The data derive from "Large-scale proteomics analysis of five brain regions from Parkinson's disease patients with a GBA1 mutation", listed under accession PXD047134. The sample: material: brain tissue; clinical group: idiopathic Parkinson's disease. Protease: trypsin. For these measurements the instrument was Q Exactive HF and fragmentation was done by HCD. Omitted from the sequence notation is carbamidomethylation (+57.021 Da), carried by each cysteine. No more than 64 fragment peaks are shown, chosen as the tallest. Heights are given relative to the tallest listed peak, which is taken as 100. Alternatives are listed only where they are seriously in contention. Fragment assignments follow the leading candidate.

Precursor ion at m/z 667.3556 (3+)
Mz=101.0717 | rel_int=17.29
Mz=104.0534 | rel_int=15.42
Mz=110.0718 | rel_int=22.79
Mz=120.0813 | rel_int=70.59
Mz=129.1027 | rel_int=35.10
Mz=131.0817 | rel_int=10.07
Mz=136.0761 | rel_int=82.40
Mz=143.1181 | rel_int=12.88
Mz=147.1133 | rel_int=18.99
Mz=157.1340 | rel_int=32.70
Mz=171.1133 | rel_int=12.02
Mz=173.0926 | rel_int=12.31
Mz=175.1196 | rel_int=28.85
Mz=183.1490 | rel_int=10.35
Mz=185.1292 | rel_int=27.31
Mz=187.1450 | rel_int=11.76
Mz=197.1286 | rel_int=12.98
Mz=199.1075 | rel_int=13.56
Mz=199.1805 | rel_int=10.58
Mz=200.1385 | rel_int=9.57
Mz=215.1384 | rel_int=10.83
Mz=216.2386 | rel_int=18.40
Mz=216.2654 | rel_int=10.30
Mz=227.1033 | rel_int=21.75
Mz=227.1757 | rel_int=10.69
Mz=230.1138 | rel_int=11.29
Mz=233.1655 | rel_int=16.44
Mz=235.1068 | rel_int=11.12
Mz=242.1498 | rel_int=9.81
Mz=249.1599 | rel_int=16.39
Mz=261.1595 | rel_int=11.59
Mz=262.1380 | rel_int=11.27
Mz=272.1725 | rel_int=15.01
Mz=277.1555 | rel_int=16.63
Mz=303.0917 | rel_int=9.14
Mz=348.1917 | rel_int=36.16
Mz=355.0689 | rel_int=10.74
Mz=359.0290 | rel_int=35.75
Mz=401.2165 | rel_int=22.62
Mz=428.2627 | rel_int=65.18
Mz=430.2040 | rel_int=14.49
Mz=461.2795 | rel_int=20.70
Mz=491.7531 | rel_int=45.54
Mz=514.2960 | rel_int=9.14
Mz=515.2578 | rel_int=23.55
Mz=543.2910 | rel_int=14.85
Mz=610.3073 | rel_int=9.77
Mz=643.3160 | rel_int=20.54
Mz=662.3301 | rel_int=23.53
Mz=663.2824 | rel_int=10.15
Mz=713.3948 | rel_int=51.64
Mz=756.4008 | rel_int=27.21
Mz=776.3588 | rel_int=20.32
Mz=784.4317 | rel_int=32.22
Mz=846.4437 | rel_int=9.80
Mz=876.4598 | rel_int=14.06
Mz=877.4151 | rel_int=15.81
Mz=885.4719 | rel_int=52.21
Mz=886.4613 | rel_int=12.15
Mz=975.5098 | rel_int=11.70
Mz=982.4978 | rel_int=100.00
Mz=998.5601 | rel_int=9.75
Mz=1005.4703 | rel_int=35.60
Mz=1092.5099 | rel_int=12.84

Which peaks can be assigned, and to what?
175.1196 y1; 401.2165 y3; 515.2578 y4; 643.3160 y5; 756.4008 y6; 982.4978 y8; 491.7531 y8^2; 185.1292 b2; 348.1917 b3; 461.2795 b4; 157.1340 a2; 101.0717 Imm-Q; 136.0761 Imm-Y

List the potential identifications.
ALYLIATNGTPELQNPER
Confidence: 99%

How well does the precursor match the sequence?
+3.8 ppm, based on a calculated m/z of 667.3531.

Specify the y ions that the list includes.
y1, y3, y4, y5, y6 and y8.

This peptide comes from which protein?
Serine/threonine-protein kinase PAK 3 (PAK3, O75914), residues 485 to 502.

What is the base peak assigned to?
Peak at m/z 982.4978, assigned y8: the last 8 residues (PELQNPER), charge 1+.